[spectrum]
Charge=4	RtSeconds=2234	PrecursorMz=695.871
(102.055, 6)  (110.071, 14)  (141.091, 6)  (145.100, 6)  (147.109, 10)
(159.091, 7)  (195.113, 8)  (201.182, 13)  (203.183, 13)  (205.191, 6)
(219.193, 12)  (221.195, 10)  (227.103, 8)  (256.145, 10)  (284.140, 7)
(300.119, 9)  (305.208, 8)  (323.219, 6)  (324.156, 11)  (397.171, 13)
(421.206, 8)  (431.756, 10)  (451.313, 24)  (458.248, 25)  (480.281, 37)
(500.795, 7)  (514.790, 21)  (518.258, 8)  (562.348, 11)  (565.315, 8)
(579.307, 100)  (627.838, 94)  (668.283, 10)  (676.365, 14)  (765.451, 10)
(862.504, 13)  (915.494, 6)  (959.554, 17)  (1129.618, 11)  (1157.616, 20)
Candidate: (+304.21)-GGRPNEIEPPPPEM(+15.99)PPWQK(+304.21) (prob. 99%)
Molecular formula: C111[13C]14H194N32[15N]2O35S
Calculated monoisotopic mass: 2779.4577 Da
Explained intensity: 76%
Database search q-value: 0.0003
Precursor neutral mass: 2779.455 Da
What each peak is: 102.06 is Imm-E; 159.09 is Imm-W; 195.11 is int. PP; 227.10 is int. EP; 256.15 is int. PW-CO; 284.14 is int. PW; 324.16 is int. EPP; 421.21 is int. EPPP; 431.76 is y4++; 451.31 is y1; 458.25 is b6++; 480.28 is y5++; 514.79 is b7++; 518.26 is int. PPPPE; 562.35 is y2-NH3; 579.31 is b8++; 627.84 is b9++; 676.37 is b10++; 765.45 is y3; 862.50 is y4; 915.49 is b6; 959.55 is y5; 1129.62 is a8; 1157.62 is b8

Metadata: The biological source of the sample is Capra hircus. Sample conditions: strain: Anhui white goat; material: ovary; itraq mix: prepubertal and pubertal ovaries. Enzyme: trypsin. Instrument = Q Exactive HF.